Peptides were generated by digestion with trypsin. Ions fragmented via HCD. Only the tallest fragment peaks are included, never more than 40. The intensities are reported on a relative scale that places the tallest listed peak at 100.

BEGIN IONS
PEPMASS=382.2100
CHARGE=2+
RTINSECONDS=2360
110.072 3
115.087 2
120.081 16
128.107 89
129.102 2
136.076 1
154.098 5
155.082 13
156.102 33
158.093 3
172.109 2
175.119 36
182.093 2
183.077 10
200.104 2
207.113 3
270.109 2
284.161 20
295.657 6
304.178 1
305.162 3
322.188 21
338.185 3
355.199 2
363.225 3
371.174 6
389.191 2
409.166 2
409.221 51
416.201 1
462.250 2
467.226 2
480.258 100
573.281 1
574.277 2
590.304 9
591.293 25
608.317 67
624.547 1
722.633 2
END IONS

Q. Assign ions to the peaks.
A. 175.12 is y1 +R; 322.19 is y2 +F; 409.22 is y3 +S; 480.26 is y4 +A; 608.32 is y5 +Q; 156.10 is b1 +[Acetyl]-I; 284.16 is b2 +Q; 355.20 is b3 +A; 158.09 is y1-NH3; 304.18 is y2-H2O; 305.16 is y2-NH3; 462.25 is y4-H2O; 590.30 is y5-H2O; 591.29 is y5-NH3; 295.66 is y5-H2O++; 128.11 is a1; 172.11 is internal QA-CO; 200.10 is internal QA; 120.08 is Imm-F

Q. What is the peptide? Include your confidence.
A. [Acetyl]-IQASFR - very strong

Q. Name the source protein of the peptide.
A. Neurogranin (NRGN, Q92686), residues 33 to 38 (other genes whose proteins hold it: 3).

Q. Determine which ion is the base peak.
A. That peak, m/z 480.258, is y4: the last 4 residues (ASFR), charge 1+.

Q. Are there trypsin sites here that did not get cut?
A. None present.